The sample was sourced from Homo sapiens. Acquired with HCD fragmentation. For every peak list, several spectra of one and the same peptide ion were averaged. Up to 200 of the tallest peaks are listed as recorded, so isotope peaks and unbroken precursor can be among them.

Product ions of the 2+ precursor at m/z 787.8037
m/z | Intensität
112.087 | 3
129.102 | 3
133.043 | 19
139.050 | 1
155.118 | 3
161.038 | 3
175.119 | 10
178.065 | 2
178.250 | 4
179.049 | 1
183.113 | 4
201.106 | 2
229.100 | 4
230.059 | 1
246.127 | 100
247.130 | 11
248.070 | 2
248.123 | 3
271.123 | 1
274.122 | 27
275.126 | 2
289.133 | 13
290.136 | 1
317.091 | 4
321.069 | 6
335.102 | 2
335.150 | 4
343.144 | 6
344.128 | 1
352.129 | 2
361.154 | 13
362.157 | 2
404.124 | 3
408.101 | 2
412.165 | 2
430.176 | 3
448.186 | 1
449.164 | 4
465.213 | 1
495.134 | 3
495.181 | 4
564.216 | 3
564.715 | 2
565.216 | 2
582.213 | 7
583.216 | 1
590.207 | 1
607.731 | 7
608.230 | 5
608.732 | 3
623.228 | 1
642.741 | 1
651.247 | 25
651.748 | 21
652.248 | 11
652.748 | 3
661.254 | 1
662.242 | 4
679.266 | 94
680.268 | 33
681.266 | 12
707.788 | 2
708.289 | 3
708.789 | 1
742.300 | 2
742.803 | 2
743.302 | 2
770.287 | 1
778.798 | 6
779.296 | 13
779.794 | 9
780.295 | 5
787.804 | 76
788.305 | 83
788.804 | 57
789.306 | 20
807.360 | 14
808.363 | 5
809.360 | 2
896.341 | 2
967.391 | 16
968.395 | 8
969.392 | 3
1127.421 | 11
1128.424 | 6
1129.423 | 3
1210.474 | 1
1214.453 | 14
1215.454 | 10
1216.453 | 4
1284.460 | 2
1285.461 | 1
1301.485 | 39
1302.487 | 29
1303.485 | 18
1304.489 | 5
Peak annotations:
175.119 → y1 +R
335.150 → y2 +C(cam)
495.181 → y3 +C(cam)
582.213 → y4 +S
679.266 → y5 +P
807.360 → y6 +K
967.391 → y7 +C(cam)
1127.421 → y8 +C(cam)
564.216 → y8++
1214.453 → y9 +S
607.731 → y9++
1301.485 → y10 +S
651.247 → y10++
707.788 → y11++ +I
274.122 → b2 +C(cam)I
361.154 → b3 +S
448.186 → b4 +S
896.341 → b7 +C(cam)C(cam)K
661.254 → y5-H2O
662.242 → y5-NH3
1284.460 → y10-NH3
343.144 → b3-H2O
430.176 → b4-H2O
590.207 → b5-H2O
133.043 → a1
246.127 → a2
778.798 → parent-H2O++
779.296 → parent-NH3++
787.804 → parent++
230.059 → int SC(cam)-H2O
248.070 → int SC(cam)
289.133 → int C(cam)K
317.091 → int SSC(cam)-H2O
321.069 → int C(cam)C(cam)
335.102 → int SSC(cam)
408.101 → int SC(cam)C(cam)
449.164 → int C(cam)C(cam)K
495.134 → int SSC(cam)C(cam)
112.087 → R-NH3 immonium
247.130 → a2 isotope
275.126 → b2 isotope
290.136 → int C(cam)K isotope
362.157 → b3 isotope
564.715 → y8++ isotope
565.216 → y8++ 2nd isotope
583.216 → y4 isotope
608.230 → y9++ isotope
608.732 → y9++ 2nd isotope
651.748 → y10++ isotope
652.248 → y10++ 2nd isotope
652.748 → y10++ 3rd isotope
680.268 → y5 isotope
681.266 → y5 2nd isotope
708.289 → y11++ isotope
708.789 → y11++ 2nd isotope
779.794 → parent-NH3++ isotope
780.295 → parent-NH3++ 2nd isotope
788.305 → parent++ isotope
788.804 → parent++ 2nd isotope
789.306 → parent++ 3rd isotope
808.363 → y6 isotope
809.360 → y6 2nd isotope
968.395 → y7 isotope
969.392 → y7 2nd isotope
1128.424 → y8 isotope
1129.423 → y8 2nd isotope
1215.454 → y9 isotope
1216.453 → y9 2nd isotope
1285.461 → y10-NH3 isotope
1302.487 → y10 isotope
1303.485 → y10 2nd isotope
1304.489 → y10 3rd isotope
Top candidate: C(cam)ISSC(cam)C(cam)KPSC(cam)C(cam)R
Certainty: 0.99
Alternatives: none
Formula: C57H99N21O21S5
Calculated mass: 1573.5928 Da
Explained intensity: 95%
Protein: Keratin-associated protein 4-3 (KRTAP4-3, Q9BYR4)
Order not fixed by the main ion series: none